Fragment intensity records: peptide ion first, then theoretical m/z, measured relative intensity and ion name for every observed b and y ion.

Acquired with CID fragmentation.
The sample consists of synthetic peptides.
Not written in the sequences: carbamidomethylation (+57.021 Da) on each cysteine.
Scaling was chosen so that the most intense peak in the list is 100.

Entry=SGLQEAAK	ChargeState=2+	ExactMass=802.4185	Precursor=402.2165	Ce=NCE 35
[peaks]
145.061; 9 <b2>
147.113; 20 <y1>
209.618; 1 <y4^2+>
218.150; 13 <y2>
258.145; 29 <b3>
289.187; 14 <y3>
330.190; 66 <y6^2+>
358.701; 18 <y7^2+>
386.203; 17 <b4>
418.230; 34 <y4>
515.246; 5 <b5>
546.288; 100 <y5>
586.283; 10 <b6>
657.320; 16 <b7>
659.372; 36 <y6>
716.394; 10 <y7>

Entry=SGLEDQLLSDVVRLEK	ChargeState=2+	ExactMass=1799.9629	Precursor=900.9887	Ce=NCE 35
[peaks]
258.145; 3 <b3>
276.155; 2 <y2>
387.187; 6 <b4>
389.239; 8 <y3>
473.272; 2 <y8^2+>
502.214; 15 <b5>
529.814; 3 <y9^2+>
545.341; 38 <y4>
586.356; 5 <y10^2+>
630.273; 13 <b6>
644.409; 29 <y5>
650.385; 50 <y11^2+>
706.873; 46 <b13^2+>
707.899; 53 <y12^2+>
743.357; 100 <b7>
743.477; 100 <y6>
763.415; 19 <b14^2+>
772.420; 35 <y13^2+>
827.936; 19 <b15^2+>
828.962; 28 <y14^2+>
856.441; 38 <b8>
857.473; 34 <y15^2+>
858.504; 47 <y7>
943.473; 10 <b9>
945.536; 92 <y8>
1058.500; 87 <b10>
1058.620; 87 <y9>
1157.568; 9 <b11>
1171.704; 42 <y10>
1256.637; 8 <b12>
1299.763; 27 <y11>
1412.738; 21 <b13>
1414.790; 19 <y12>
1525.822; 16 <b14>
1543.833; 4 <y13>
1654.865; 19 <b15>
1656.917; 11 <y14>

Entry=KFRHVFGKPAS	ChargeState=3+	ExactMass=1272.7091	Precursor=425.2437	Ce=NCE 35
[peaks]
177.087; 1 <y2>
230.132; 1 <y5^2+>
274.140; 11 <y3>
285.169; 6 <b4^2+>
303.666; 5 <y6^2+>
334.703; 37 <b5^2+>
353.200; 14 <y7^2+>
402.235; 4 <y4>
408.237; 32 <b6^2+>
421.730; 1 <y8^2+>
432.272; 2 <b3>
436.748; 2 <b7^2+>
459.256; 24 <y5>
499.780; 12 <y9^2+>
500.796; 20 <b8^2+>
549.322; 4 <b9^2+>
569.331; 14 <b4>
573.314; 100 <y10^2+>
584.841; 12 <b10^2+>
606.325; 37 <y6>
705.393; 3 <y7>
842.452; 1 <y8>
872.489; 5 <b7>
1000.584; 1 <b8>

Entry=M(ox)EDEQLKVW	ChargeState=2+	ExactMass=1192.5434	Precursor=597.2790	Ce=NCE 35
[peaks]
205.097; 41 <y1>
273.176; 1 <y4^2+>
277.085; 7 <b2>
304.166; 52 <y2>
337.205; 1 <y5^2+>
392.112; 9 <b3>
432.261; 61 <y3>
445.700; 12 <b7^2+>
459.240; 1 <y7^2+>
495.234; 45 <b8^2+>
521.155; 10 <b4>
523.761; 1 <y8^2+>
545.345; 19 <y4>
649.213; 14 <b5>
673.403; 8 <y5>
762.297; 67 <b6>
802.446; 11 <y6>
890.392; 70 <b7>
917.473; 16 <y7>
989.461; 100 <b8>
1046.515; 2 <y8>

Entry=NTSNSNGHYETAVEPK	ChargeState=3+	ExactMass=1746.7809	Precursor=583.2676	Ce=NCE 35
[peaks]
216.098; 5 <b2>
244.166; 5 <y2>
272.160; 1 <y5^2+>
303.130; 1 <b3>
322.684; 1 <y6^2+>
373.208; 1 <y3>
406.668; 1 <b8^2+>
417.173; 1 <b4>
468.737; 1 <y8^2+>
472.277; 1 <y4>
488.199; 1 <b9^2+>
504.205; 1 <b5>
537.267; 2 <y9^2+>
543.314; 3 <y5>
552.721; 1 <b10^2+>
565.777; 9 <y10^2+>
618.248; 1 <b6>
622.799; 4 <y11^2+>
638.763; 1 <b12^2+>
644.361; 3 <y6>
666.315; 9 <y12^2+>
675.269; 1 <b7>
688.297; 1 <b13^2+>
723.336; 15 <y13^2+>
752.819; 1 <b14^2+>
766.852; 100 <y14^2+>
773.404; 2 <y7>
801.345; 1 <b15^2+>
812.328; 1 <b8>
817.376; 4 <y15^2+>
936.467; 3 <y8>
1073.526; 1 <y9>
1104.434; 1 <b10>
1130.548; 1 <y10>
1205.482; 1 <b11>
1244.591; 1 <y11>
1276.519; 1 <b12>

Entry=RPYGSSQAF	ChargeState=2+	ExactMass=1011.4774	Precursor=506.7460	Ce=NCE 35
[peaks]
166.086; 14 <y1>
237.123; 12 <y2>
254.161; 7 <b2>
281.143; 1 <b5^2+>
324.659; 1 <b6^2+>
365.182; 1 <y3>
388.688; 14 <b7^2+>
417.224; 2 <b3>
424.206; 100 <b8^2+>
452.214; 1 <y4>
474.246; 1 <b4>
539.246; 1 <y5>
561.278; 4 <b5>
596.267; 1 <y6>
648.310; 3 <b6>
759.331; 5 <y7>
776.369; 28 <b7>
847.406; 36 <b8>
856.384; 1 <y8>

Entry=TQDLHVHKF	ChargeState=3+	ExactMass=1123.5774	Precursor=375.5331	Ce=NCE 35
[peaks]
166.086; 13 <y1>
216.124; 1 <y3^2+>
230.114; 16 <b2>
265.658; 10 <y4^2+>
294.181; 5 <y2>
298.145; 13 <b5^2+>
334.187; 10 <y5^2+>
345.140; 21 <b3>
347.680; 6 <b6^2+>
390.729; 34 <y6^2+>
416.209; 7 <b7^2+>
431.240; 9 <y3>
448.243; 100 <y7^2+>
458.225; 2 <b4>
480.257; 26 <b8^2+>
512.272; 34 <y8^2+>
530.309; 7 <y4>
595.283; 4 <b5>
667.367; 1 <y5>
694.352; 1 <b6>
780.452; 1 <y6>
831.411; 1 <b7>

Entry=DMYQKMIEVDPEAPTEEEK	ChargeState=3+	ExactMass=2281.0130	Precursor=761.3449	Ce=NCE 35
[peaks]
247.075; 2 <b2>
276.155; 1 <y2>
318.148; 1 <y5^2+>
366.674; 2 <y6^2+>
399.170; 1 <b6^2+>
402.193; 1 <y7^2+>
405.198; 1 <y3>
410.138; 2 <b3>
455.712; 1 <b7^2+>
515.240; 100 <y9^2+>
520.233; 8 <b8^2+>
538.197; 2 <b4>
569.767; 11 <b9^2+>
572.754; 18 <y10^2+>
622.288; 7 <y11^2+>
627.281; 32 <b10^2+>
635.288; 1 <y5>
666.292; 2 <b5>
675.807; 3 <b11^2+>
686.809; 9 <y12^2+>
732.341; 30 <y6>
740.328; 10 <b12^2+>
743.351; 8 <y13^2+>
775.847; 5 <b13^2+>
797.332; 2 <b6>
803.378; 14 <y7>
808.872; 1 <y14^2+>
824.373; 1 <b14^2+>
872.919; 3 <y15^2+>
910.416; 14 <b7>
932.421; 4 <y8>
936.948; 1 <y16^2+>
939.418; 2 <b16^2+>
1018.480; 9 <y17^2+>
1029.474; 42 <y9>
1039.459; 11 <b8>
1138.527; 13 <b9>
1144.500; 16 <y10>
1243.569; 2 <y11>
1253.554; 29 <b10>
1372.611; 1 <y12>
1550.687; 1 <b13>

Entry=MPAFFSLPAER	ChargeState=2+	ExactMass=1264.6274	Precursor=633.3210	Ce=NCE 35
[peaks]
229.101; 4 <b2>
293.171; 1 <y5^2+>
300.138; 24 <b3>
304.162; 1 <y2>
375.199; 1 <y3>
410.222; 1 <y7^2+>
447.206; 20 <b4>
472.251; 57 <y4>
483.756; 1 <y8^2+>
519.274; 2 <y9^2+>
567.801; 65 <y10^2+>
585.336; 21 <y5>
594.274; 21 <b5>
672.367; 71 <y6>
681.307; 4 <b6>
794.391; 12 <b7>
819.436; 100 <y7>
891.443; 1 <b8>
962.480; 1 <b9>
966.504; 40 <y8>
1037.542; 27 <y9>
1091.523; 3 <b10>
1134.594; 10 <y10>

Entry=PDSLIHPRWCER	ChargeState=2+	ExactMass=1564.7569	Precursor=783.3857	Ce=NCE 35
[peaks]
300.119; 1 <b3>
304.162; 1 <y2>
332.177; 1 <b6^2+>
380.703; 1 <b7^2+>
413.203; 1 <b4>
452.216; 1 <y6^2+>
464.192; 1 <y3>
520.746; 2 <y7^2+>
526.287; 1 <b5>
577.288; 1 <y8^2+>
633.830; 1 <y9^2+>
650.271; 2 <y4>
663.346; 4 <b6>
677.346; 100 <y10^2+>
696.330; 1 <b11^2+>
734.859; 2 <y11^2+>
760.399; 1 <b7>
806.373; 1 <y5>
903.425; 2 <y6>
916.500; 1 <b8>
1040.484; 1 <y7>
1102.579; 1 <b9>
1153.568; 1 <y8>
1262.610; 1 <b10>
1266.652; 1 <y9>
1353.684; 1 <y10>
1391.652; 3 <b11>

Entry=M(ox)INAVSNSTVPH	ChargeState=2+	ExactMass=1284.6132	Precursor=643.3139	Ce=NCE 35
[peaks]
253.130; 44 <y2>
261.127; 13 <b2>
327.664; 1 <y6^2+>
352.198; 15 <y3>
371.180; 1 <y7^2+>
375.170; 11 <b3>
420.714; 1 <y8^2+>
446.207; 29 <b4>
453.246; 7 <y4>
456.233; 1 <y9^2+>
513.254; 1 <y10^2+>
540.278; 13 <y5>
545.275; 44 <b5>
569.796; 1 <y11^2+>
632.307; 4 <b6>
654.321; 11 <y6>
741.353; 100 <y7>
746.350; 4 <b7>
833.382; 4 <b8>
840.421; 39 <y8>
911.458; 23 <y9>
934.430; 12 <b9>
1025.501; 50 <y10>
1033.498; 36 <b10>
1130.551; 1 <b11>
1138.585; 1 <y11>

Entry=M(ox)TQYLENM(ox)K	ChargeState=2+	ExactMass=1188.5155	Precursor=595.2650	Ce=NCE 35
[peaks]
249.090; 30 <b2>
269.121; 1 <y4^2+>
294.148; 10 <y2>
325.663; 1 <y5^2+>
377.149; 31 <b3>
407.194; 1 <y6^2+>
408.191; 64 <y3>
471.223; 9 <y7^2+>
521.747; 4 <y8^2+>
537.234; 96 <y4>
540.212; 49 <b4>
650.318; 69 <y5>
653.296; 35 <b5>
782.339; 34 <b6>
813.381; 100 <y6>
896.382; 6 <b7>
941.440; 53 <y7>
1042.487; 16 <y8>
1043.417; 16 <b8>

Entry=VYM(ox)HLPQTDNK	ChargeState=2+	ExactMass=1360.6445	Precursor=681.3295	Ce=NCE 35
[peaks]
261.156; 16 <y2>
263.139; 1 <b2>
303.148; 1 <y5^2+>
376.183; 3 <y3>
379.189; 1 <b6^2+>
408.217; 1 <y7^2+>
410.174; 5 <b3>
443.218; 1 <b7^2+>
477.230; 12 <y4>
547.233; 10 <b4>
550.264; 27 <y9^2+>
551.255; 4 <b9^2+>
605.289; 2 <y5>
608.277; 1 <b10^2+>
660.317; 71 <b5>
702.342; 100 <y6>
757.370; 1 <b6>
815.426; 24 <y7>
885.429; 6 <b7>
952.485; 26 <y8>
986.476; 4 <b8>
1099.520; 4 <y9>
1101.503; 28 <b9>
1215.546; 4 <b10>